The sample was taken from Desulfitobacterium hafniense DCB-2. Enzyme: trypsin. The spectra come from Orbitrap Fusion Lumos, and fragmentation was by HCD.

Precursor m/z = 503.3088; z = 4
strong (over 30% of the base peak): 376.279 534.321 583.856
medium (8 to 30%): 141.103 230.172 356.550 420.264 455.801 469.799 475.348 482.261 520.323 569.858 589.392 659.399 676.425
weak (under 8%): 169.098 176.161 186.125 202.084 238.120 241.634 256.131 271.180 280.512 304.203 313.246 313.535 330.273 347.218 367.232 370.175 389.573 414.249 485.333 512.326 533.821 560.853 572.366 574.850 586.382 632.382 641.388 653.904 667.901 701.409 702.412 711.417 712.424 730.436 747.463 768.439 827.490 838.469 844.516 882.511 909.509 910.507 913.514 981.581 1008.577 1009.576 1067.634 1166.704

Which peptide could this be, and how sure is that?
#1 [+229.1629]-HDK[+229.1629]VEVPASNVK[+229.1629]: very high

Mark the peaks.
  141.103 int. PA-CO
  169.098 int. PA
  202.084 int. SN
  230.172 whole tag
  238.120 int. PAS-H2O
  241.634 b2++
  256.131 int. PAS
  280.512 b3+++
  313.535 b4+++
  356.550 b5+++
  367.232 b1
  370.175 int. PASN
  376.279 y1
  389.573 b6+++
  414.249 y6-NH3++
  420.264 b3++
  469.799 b4++
  475.348 y2
  482.261 b2
  534.321 b5++
  572.366 y3-NH3
  574.850 b6-H2O++
  583.856 b6++
  586.382 int. K[+229.1629]VE
  589.392 y3
  632.382 b7++
  659.399 y4-NH3
  667.901 b8++
  676.425 y4
  701.409 int. DK[+229.1629]VE
  702.412 b9-H2O++
  711.417 b9++
  730.436 y5-NH3
  747.463 y5
  768.439 b10++
  827.490 y6-NH3
  844.516 y6
  1067.634 b5
  1166.704 b6

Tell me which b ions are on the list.
b1, b2, b3, b4, b5, b6, b7, b8, b9 and b10.

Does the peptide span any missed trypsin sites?
The missed-cleavage count is 1, with no cut after K3.